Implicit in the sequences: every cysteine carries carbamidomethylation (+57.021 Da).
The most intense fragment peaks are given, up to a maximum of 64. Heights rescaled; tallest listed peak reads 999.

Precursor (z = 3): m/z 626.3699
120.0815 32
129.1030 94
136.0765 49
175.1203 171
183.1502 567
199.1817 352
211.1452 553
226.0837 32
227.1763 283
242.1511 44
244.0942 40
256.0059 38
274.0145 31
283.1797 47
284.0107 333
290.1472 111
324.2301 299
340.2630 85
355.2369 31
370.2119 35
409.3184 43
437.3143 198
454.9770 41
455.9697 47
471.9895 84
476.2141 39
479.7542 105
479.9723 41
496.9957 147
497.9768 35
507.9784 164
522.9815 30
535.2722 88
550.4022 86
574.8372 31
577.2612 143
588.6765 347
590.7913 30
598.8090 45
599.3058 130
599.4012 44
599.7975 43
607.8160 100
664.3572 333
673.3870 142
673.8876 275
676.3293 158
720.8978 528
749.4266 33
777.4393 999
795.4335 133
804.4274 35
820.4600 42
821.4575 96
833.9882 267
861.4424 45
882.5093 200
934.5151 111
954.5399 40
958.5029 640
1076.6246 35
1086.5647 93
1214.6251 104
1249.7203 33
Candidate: IPILLIQQPGKVTGEDR 0.99
PTMs: none | Chemical formula: C84H145N23O25 | Monoisotopic mass: 1876.0782 Da | Bonds covered: 15 of 16 | From protein: Ribonucleases P/MRP protein subunit POP1 (POP1, Q99575) | Species: Homo sapiens | Order not shown by the fragments: G14-E15
Peak labels:
* 175.1203 = y1
* 183.1502 = a2
* 199.1817 = int(IL-CO)
* 211.1452 = b2
* 227.1763 = int(IL)
* 242.1511 = int(IQ)
* 283.1797 = int(PGK)
* 290.1472 = y2
* 324.2301 = b3
* 340.2630 = int(ILL)
* 355.2369 = int(LIQ)
* 370.2119 = int(IQQ)
* 409.3184 = a4
* 437.3143 = b4
* 476.2141 = y4
* 479.7542 = y9++
* 535.2722 = y10-NH3++
* 550.4022 = b5
* 577.2612 = y5
* 588.6765 = y16+++
* 598.8090 = y11-H2O++
* 599.3058 = y11-NH3++
* 607.8160 = y11++
* 664.3572 = y12++
* 676.3293 = y6
* 720.8978 = y13++
* 777.4393 = y14++
* 804.4274 = y7
* 833.9882 = y15++
* 861.4424 = y8
* 882.5093 = y16++
* 958.5029 = y9
* 1086.5647 = y10
* 1214.6251 = y11

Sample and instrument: Sample species: Homo sapiens. Cleavage enzyme: trypsin. Note that fragmentation was by HCD.